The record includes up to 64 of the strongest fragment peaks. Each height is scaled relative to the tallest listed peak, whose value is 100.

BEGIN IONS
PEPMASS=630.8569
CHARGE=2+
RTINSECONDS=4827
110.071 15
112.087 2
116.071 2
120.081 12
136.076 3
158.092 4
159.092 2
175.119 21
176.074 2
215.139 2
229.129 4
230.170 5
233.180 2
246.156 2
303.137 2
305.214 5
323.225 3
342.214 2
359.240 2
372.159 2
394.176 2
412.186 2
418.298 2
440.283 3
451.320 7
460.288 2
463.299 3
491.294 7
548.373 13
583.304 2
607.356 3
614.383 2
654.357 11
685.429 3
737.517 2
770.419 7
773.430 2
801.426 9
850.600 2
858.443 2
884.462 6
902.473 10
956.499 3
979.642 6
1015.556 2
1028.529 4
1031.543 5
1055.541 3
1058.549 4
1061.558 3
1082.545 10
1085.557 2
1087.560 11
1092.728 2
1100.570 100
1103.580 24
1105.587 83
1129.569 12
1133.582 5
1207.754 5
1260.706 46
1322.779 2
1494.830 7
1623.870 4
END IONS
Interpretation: [TMTpro]-WYFTLAR
Chance of being right: 99%
Mods: a TMTpro tag on the N-terminus | Molecular formula: C56[13C]7H90N12[15N]2O13 | Monoisotopic mass: 1259.6987 Da | Precursor mass error: +0.4 ppm | Share of listed intensity explained: 32% | Backbone bonds with an ion: 6 of 6 | Protein: Methylsterol monooxygenase 1 (Msmo1, O35532) | Residues: 135-141 | Observed mass: 1259.699 Da
Assigned peaks: 1260.706 is p; 175.119 is y1; 120.081 is imm. F; 654.357 is b2; 902.473 is b4; 801.426 is b3; 770.419 is y6; 491.294 is b1; 884.462 is b4-18; 305.214 is tag ion; 229.129 is y2-17; 158.092 is y1-17; 607.356 is y5; 136.076 is imm. Y; 463.299 is a1; 1015.556 is b5; 159.092 is imm. W; 412.186 is YFT internal; 460.288 is y4; 246.156 is y2; 773.430 is a3; 342.214 is y3-17; 394.176 is YFT-18 internal; 112.087 is imm. R-17; 359.240 is y3

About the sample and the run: Origin (species): Rattus norvegicus. Experimental condition: material: hippocampus; time: young adult (8 weeks old at start); tmt mix: ethanol gavage and water gavage rats; fraction: 24. Digest: trypsin. Instrument: Q Exactive HF.